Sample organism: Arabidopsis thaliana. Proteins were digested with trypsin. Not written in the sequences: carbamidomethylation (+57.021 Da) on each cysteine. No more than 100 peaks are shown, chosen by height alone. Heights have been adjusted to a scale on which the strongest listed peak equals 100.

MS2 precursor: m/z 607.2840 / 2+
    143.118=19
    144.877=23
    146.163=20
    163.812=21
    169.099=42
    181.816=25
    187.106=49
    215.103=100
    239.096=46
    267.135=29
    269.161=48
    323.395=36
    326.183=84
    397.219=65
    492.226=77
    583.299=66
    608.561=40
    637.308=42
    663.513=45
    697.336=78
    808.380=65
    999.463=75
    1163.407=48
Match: VDSSQNWAGHI
Certainty: almost certain
Other contenders: n/a
Modified residues: none; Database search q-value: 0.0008; Neutral mass: 1212.553 Da; Stretches of unproven order: V1-D2, S3-Q5, H10-I11
Fragment matches: 269.161 (y2+), 326.183 (y3+), 397.219 (y4+), 583.299 (y5+), 697.336 (y6+), 999.463 (y9+), 215.103 (b2+), 808.380 (y7-NH3+), 187.106 (a2+)